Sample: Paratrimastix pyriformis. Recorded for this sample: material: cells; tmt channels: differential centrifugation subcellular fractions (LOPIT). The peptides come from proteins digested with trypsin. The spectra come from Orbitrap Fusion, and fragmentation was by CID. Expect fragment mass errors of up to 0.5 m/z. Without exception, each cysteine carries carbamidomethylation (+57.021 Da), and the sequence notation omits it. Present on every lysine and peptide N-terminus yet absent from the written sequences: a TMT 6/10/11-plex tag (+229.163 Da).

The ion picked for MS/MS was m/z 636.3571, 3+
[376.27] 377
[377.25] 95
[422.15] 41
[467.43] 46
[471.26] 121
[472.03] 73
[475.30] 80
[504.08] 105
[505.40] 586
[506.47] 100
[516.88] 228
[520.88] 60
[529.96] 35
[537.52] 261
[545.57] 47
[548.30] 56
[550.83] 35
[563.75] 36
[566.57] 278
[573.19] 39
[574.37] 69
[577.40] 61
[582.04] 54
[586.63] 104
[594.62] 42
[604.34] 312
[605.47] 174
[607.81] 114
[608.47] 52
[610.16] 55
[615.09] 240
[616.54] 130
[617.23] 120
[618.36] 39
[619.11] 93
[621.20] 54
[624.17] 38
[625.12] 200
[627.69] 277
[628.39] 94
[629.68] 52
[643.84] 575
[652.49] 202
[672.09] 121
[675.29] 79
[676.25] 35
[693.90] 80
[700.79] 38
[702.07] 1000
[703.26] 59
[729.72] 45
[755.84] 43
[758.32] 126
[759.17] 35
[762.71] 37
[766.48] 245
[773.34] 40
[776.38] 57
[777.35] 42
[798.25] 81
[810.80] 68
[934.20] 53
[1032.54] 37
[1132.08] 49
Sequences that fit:
* TEALECVVTAVEK (secure, 99%)
Modifications: only the fixed ones; Chemical formula: C77[13C]8H145N17[15N]2O27S; Monoisotopic mass: 1906.0487 Da; Matched intensity: 48%; Bonds covered: 7 of 12; Source protein: Dynein light chain (PAPYR_5726, A0ABQ8UH05); Taxon: Paratrimastix pyriformis; Measured neutral mass: 1906.049 Da
Fragment matches: b11 2+ (702.07) | y2 (505.40) | y1 (376.27) | y3 (604.34) | b8 2+ (566.57) | b12 2+ (766.48) | b7 2+ (516.88) | b10 2+ (652.49) | b9 2+ (617.23) | b9-H2O 2+ (607.81) | y2 isotope (506.47) | y1 isotope (377.25) | y4 (675.29) | y5 (776.38) | b5 (773.34) | b7 (1032.54) | y4 isotope (676.25)